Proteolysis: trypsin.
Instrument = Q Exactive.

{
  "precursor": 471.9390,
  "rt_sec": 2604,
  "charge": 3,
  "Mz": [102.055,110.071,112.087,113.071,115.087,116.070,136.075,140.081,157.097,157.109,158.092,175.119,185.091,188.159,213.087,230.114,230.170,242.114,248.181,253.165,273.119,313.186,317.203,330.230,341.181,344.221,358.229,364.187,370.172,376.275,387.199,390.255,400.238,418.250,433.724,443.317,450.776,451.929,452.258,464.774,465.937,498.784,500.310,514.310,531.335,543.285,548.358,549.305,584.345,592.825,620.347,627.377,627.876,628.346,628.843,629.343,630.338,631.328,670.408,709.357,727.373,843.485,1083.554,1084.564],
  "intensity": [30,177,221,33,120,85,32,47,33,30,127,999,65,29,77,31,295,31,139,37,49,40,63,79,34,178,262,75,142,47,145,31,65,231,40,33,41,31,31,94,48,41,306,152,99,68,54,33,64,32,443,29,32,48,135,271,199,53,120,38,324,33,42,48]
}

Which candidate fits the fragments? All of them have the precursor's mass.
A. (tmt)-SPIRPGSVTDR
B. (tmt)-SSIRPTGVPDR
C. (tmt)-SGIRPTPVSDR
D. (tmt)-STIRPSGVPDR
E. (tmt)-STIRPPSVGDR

The answer is D. Looking at matched b and y ions, we get 4 for A, 8 for B, 4 for C, 14 for D and 10 for E.

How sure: 0.99
Peak annotations: 112.087 immonium R-NH3, 157.097 int(GV), 157.109 y1-H2O, 158.092 y1-NH3, 175.119 y1, 185.091 int(PS), 213.087 int(PD), 230.170 whole tag, 242.114 int(PSG), 273.119 y2-NH3, 317.203 b1, 341.181 int(PSGV), 344.221 b4(2+), 364.187 y7(2+), 370.172 y3-NH3, 387.199 y3, 390.255 a2, 400.238 b2-H2O, 418.250 b2, 433.724 y8-NH3(2+), 464.774 b7(2+), 465.937 p-H2O(3+), 498.784 y9(2+), 514.310 b8(2+), 531.335 b3, 543.285 y5, 549.305 y10(2+), 620.347 b10(2+), 670.408 b4-NH3, 709.357 y7-H2O, 727.373 y7